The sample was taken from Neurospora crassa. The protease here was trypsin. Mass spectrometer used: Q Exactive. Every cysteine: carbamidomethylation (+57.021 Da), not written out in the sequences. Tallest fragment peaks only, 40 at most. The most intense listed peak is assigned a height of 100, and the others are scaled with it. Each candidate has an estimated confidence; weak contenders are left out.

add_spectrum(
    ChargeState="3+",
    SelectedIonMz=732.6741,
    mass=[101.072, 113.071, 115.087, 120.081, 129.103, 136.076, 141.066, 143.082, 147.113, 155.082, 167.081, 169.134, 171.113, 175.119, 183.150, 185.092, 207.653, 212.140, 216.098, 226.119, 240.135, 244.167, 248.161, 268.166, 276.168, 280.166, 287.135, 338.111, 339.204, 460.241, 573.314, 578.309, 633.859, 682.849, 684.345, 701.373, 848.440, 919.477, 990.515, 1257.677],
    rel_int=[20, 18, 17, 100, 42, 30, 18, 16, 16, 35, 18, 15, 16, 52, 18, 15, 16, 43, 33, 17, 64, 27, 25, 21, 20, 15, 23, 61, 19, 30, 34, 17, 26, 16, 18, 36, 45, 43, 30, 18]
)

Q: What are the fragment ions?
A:
- 101.072: Imm-Q
- 115.087: int(AA-CO)
- 120.081: Imm-F
- 141.066: b(2)-H3PO4
- 143.082: int(AA)
- 155.082: int(PG)
- 167.081: int(SP-H2O)
- 171.113: int(AV)
- 175.119: y(1)
- 185.092: int(SP)
- 240.135: b(3)-H3PO4
- 268.166: int(PGL)
- 338.111: b(3)
- 339.204: b(4)-H3PO4
- 460.241: y(8)++
- 573.314: y(5)
- 684.345: y(6)-NH3
- 701.373: y(6)
- 848.440: y(7)
- 919.477: y(8)
- 990.515: y(9)
- 1257.677: y(12)

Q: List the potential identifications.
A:
- S(ph)AVVDENGSPGLAAFQNNGLR 98%

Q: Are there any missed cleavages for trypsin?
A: No missed sites.

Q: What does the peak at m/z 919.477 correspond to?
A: The signal at m/z 919.477 corresponds to y(8), namely the last 8 residues (AFQNNGLR), charge 1+.

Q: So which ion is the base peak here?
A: Ion: Imm-F. m/z: 120.081. Corresponds to the immonium ion of phenylalanine.

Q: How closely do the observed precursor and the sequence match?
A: Referenced to the computed m/z of 732.6742, the error is -0.2 ppm.